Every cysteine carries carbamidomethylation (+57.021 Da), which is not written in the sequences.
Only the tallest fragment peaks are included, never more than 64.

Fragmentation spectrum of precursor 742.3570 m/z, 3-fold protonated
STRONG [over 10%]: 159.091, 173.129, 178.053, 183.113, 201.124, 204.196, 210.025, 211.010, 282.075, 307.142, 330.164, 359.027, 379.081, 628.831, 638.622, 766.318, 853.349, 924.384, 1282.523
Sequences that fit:
1. ISEWVTKVGDSVASGDTWCK [good, 90%]
PTMs: only the fixed ones; Precursor mass error: +1.0 ppm; Bond coverage: 7 of 19; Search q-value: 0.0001; Neutral mass: 2224.049 Da; Order not shown by the fragments: I1-S2, W4-V8, G9-V12, G15-W18, C19-K20
Peak annotations:
imm W: 159.091
a2: 173.129
b2-H2O: 183.113
b2: 201.124
y2: 307.142
b3: 330.164
y6: 766.318
y7: 853.349
y8: 924.384
y12: 1282.523

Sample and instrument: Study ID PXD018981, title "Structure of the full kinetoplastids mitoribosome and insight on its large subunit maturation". The study's record names Leishmania tarentolae and Trypanosoma cruzi cruzi. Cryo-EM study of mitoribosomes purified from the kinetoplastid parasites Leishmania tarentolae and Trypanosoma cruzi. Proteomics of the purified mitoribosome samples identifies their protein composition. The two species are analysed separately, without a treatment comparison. The protease here was trypsin. Acquisition was done on Q Exactive.